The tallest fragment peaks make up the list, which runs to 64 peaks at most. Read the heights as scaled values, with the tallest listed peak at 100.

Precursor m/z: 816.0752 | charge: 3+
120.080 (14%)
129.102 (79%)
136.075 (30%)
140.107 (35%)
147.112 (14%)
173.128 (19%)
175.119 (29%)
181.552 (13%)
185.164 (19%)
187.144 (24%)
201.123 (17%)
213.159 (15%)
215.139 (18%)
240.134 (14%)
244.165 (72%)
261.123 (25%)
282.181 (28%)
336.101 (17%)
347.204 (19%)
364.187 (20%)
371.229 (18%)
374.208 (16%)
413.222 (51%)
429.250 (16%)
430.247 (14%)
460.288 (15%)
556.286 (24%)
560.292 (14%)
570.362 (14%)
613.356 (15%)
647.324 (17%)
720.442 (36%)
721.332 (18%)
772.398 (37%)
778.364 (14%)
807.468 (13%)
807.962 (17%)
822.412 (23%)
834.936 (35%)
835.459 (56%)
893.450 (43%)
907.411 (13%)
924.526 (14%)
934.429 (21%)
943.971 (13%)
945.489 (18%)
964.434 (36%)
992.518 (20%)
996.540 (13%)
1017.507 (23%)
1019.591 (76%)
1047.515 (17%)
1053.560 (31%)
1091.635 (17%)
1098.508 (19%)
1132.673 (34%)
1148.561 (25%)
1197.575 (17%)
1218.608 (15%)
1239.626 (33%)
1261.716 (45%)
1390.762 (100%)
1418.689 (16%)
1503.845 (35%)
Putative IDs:
- MPK[Propionyl]FSMPGFKGEGPDVDVNLPK (prob. 35%)
Neutral mass: 2445.204 Da
What each peak is:
| m/z | ion |
|---|---|
| 129.102 | y(1)-H2O |
| 244.165 | y(2) |
| 413.222 | b(3) |
| 772.398 | y(21) 3+ |
| 834.936 | y(16) 2+ |
| 1239.626 | y(12) |
| 1053.560 | y(10) |
| 1017.507 | y(19) 2+ |
| 647.324 | b(5) |
| 429.250 | internal PK[Propionyl]F |
| 430.247 | internal PGFK |
| 570.362 | y(5) |
| 560.292 | b(4) |
| 147.112 | y(1) |
| 120.080 | immonium F |
| 778.364 | b(6) |
| 943.971 | y(18) 2+ |
| 996.540 | y(9) |

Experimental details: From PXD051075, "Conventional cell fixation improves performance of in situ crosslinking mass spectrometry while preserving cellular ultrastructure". Organisms in this study: Escherichia coli and Homo sapiens. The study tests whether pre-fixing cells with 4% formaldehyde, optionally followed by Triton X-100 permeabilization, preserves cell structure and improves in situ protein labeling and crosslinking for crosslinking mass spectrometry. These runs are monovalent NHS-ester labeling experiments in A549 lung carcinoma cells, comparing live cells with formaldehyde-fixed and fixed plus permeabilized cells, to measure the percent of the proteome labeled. Conditions of this sample: strain: A549; material: cells; treatment: no fixation; dose: 1 mM labeling reagent; time: 30 min labeling; medium: Ham's F-12K with 10% FBS. Protein digestion was performed with trypsin. MS instrument: Orbitrap Eclipse | fragmentation: HCD.